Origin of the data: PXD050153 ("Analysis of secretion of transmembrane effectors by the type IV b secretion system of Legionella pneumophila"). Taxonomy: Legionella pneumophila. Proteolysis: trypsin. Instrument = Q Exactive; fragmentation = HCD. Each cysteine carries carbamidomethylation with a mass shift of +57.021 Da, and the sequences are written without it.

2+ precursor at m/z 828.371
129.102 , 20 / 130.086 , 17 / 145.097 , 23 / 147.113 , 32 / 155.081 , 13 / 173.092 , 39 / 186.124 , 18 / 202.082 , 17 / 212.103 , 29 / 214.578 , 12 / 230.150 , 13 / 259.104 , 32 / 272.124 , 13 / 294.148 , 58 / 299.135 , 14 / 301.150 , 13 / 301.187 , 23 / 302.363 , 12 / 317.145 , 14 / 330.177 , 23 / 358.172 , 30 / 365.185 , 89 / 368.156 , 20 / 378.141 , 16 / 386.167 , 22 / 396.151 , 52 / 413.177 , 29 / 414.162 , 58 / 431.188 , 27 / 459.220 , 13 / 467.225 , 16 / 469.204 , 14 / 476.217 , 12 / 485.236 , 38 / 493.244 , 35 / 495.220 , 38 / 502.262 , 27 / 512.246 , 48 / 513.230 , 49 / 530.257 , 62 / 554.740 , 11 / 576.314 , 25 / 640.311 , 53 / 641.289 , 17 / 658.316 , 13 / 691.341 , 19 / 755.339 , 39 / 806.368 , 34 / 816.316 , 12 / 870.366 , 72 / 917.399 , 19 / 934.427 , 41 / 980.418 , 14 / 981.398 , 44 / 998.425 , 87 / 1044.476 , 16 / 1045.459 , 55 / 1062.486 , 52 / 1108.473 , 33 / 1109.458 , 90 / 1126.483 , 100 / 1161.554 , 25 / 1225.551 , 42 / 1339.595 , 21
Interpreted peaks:
m/z 147.113: y1 +K
m/z 294.148: y2 +M(+15.99)
m/z 365.185: y3 +A
m/z 493.244: y4 +Q
m/z 640.311: y5 +F
m/z 755.339: y6 +D
m/z 870.366: y7 +D
m/z 998.425: y8 +Q
m/z 1126.483: y9 +Q
m/z 1225.551: y10 +V
m/z 1339.595: y11 +N
m/z 173.092: b2 +AT
m/z 317.145: b4 +GS
m/z 431.188: b5 +N
m/z 530.257: b6 +V
m/z 658.316: b7 +Q
m/z 129.102: y1-H2O
m/z 130.086: y1-NH3
m/z 230.150: y2-CH4SO
m/z 301.187: y3-CH4SO
m/z 476.217: y4-NH3
m/z 576.314: y5-CH4SO
m/z 691.341: y6-CH4SO
m/z 806.368: y7-CH4SO
m/z 934.427: y8-CH4SO
m/z 980.418: y8-H2O
m/z 981.398: y8-NH3
m/z 1062.486: y9-CH4SO
m/z 1108.473: y9-H2O
m/z 1109.458: y9-NH3
m/z 554.740: y9-H2O++
m/z 1161.554: y10-CH4SO
m/z 155.081: b2-H2O
m/z 212.103: b3-H2O
m/z 299.135: b4-H2O
m/z 413.177: b5-H2O
m/z 414.162: b5-NH3
m/z 512.246: b6-H2O
m/z 513.230: b6-NH3
m/z 641.289: b7-NH3
m/z 145.097: a2
m/z 502.262: a6
m/z 202.082: internal SN
m/z 259.104: internal GSN
m/z 301.150: internal SNV
m/z 358.172: internal GSNV
Plausible peptides: {"ATGSNVQQDDFQAM(+15.99)K": "99%"}
Elemental formula: C67H106N20O27S
Matched intensity: 80%
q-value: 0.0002
Precursor neutral mass: 1654.727 Da
Stretches of unproven order: A1-T2, G3-S4